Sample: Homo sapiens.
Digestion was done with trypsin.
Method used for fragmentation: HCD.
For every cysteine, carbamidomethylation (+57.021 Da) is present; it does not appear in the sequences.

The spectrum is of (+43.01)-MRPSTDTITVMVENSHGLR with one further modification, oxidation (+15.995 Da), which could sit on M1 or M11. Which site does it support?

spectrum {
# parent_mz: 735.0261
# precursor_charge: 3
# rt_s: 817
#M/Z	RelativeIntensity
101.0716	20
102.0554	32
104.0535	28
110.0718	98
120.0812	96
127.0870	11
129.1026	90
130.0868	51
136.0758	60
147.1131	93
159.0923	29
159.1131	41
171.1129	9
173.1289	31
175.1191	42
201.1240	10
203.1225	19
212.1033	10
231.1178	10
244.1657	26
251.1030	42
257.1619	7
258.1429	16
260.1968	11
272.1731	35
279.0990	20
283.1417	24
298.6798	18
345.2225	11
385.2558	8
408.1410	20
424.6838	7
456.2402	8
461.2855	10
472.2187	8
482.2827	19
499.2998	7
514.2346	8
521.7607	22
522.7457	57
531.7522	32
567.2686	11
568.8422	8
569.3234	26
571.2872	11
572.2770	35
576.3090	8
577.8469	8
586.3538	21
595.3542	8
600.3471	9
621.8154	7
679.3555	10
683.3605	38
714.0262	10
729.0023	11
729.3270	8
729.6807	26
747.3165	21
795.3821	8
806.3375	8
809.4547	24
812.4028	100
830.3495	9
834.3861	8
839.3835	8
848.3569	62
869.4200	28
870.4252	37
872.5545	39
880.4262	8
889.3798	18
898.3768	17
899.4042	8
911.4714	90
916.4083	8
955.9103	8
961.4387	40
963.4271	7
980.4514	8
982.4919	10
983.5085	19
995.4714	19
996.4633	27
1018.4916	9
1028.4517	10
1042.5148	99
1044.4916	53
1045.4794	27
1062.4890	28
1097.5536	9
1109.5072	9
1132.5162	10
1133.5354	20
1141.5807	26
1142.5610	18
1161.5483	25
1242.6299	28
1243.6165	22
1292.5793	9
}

b7 at 848.3569, b8 at 961.4387 and y9 at 1042.5148 can be explained by M1 but not by M11. The modification is located at M1, i.e. (+43.01)-M(+15.99)RPSTDTITVMVENSHGLR.

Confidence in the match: very high
Peaks accounted for: 812.40 -> y7 | 1042.51 -> y9 | 110.07 -> Imm-H | 911.47 -> y8 | 848.36 -> b7 | 522.75 -> b9-18^2+ | 1044.49 -> b9-18 | 175.12 -> y1 | 961.44 -> b8 | 683.36 -> y6 | 572.28 -> b10-18^2+ | 531.75 -> b9^2+ | 102.06 -> Imm-E | 173.13 -> int(TV-28) | 1062.49 -> b9 | 1242.63 -> y11 | 104.05 -> Imm-M | 1045.48 -> b9-17 | 1141.58 -> y10 | 569.32 -> y5 | 1161.55 -> b10 | 521.76 -> y9^2+ | 747.32 -> b6 | 482.28 -> y4 | 203.12 -> int(VM-28) | 345.22 -> y3 | 571.29 -> y10^2+ | 201.12 -> int(TV) | 231.12 -> int(VM) | 1097.55 -> b10-64 | 1292.58 -> b11 | 830.35 -> b7-18 | 171.11 -> int(GL) | 880.43 -> y16^2+ | 795.38 -> y7-17 | 456.24 -> y8^2+ | 472.22 -> b8-18^2+ | 621.82 -> y11^2+ | 424.68 -> b7^2+